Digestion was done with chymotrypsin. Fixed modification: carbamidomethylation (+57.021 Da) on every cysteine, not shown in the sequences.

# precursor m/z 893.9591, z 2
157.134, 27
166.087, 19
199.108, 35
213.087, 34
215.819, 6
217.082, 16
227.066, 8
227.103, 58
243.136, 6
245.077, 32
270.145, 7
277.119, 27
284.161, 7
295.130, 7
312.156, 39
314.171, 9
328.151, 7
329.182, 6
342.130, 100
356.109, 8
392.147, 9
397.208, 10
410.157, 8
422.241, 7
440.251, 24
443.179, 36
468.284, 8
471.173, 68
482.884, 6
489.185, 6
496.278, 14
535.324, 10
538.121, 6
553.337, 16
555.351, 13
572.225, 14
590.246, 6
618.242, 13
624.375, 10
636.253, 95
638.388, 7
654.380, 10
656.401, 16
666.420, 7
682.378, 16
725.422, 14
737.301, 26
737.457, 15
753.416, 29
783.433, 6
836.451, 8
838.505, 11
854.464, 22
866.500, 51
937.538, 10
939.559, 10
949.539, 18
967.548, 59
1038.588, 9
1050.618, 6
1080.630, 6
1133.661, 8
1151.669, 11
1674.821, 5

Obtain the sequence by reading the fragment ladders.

The precursor sits at m/z 893.9591 with charge 2+, so the neutral mass is 1785.904 Da.

y ions: C-terminus first, starting mass water plus a proton (19.018):
y1 166.087: +147.069 = F
y2 295.130: +129.043 = E
y3 410.157: +115.027 = D
y5 636.253: +226.096 = a gap, perhaps E + P
y6 737.301: +101.048 = T
Subtract the last y ion from the whole peptide (MH+): 1049.61 = a gap (residues unknown)

b ladder, read from the N-terminal end, beginning with a proton (1.007):
b? 397.208: +396.201 = a gap (residues unknown)
b? 496.278: +99.070 = V
b? 624.375: +128.097 = K
b? 737.457: +113.082 = L/I
b? 866.500: +129.043 = E
b? 937.538: +71.038 = A
b? 1050.618: +113.080 = L/I
b? 1151.669: +101.051 = T

That gives [396.201]VKLEALT[226.096]DEF; these steps do not settle the rest. Read L as L or I.

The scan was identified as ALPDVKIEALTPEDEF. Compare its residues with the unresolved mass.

396.201 Da is ALPD, whose residues add up to 396.201.
226.096 Da is PE, whose residues add up to 226.095.
Calculated mass 1785.904 Da; observed 1785.904 Da.

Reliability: 99%
Fragment ions:
| m/z | ion |
|---|---|
| 157.134 | a_2 |
| 166.087 | y_1 |
| 277.119 | y_2-H2O |
| 295.130 | y_2 |
| 312.156 | internal PDV |
| 314.171 | internal IEA |
| 328.151 | internal TPE |
| 342.130 | internal PED |
| 392.147 | y_3-H2O |
| 397.208 | b_4 |
| 410.157 | y_3 |
| 440.251 | internal PDVK |
| 443.179 | internal TPED |
| 468.284 | a_5 |
| 471.173 | internal PEDE |
| 496.278 | b_5 |
| 553.337 | internal PDVKI |
| 618.242 | y_5-H2O |
| 624.375 | b_6 |
| 636.253 | y_5 |
| 682.378 | internal PDVKIE |
| 737.301 | y_6 |
| 737.457 | b_7 |
| 838.505 | a_8 |
| 866.500 | b_8 |
| 937.538 | b_9 |
| 1050.618 | b_10 |
| 1133.661 | b_11-H2O |
| 1151.669 | b_11 |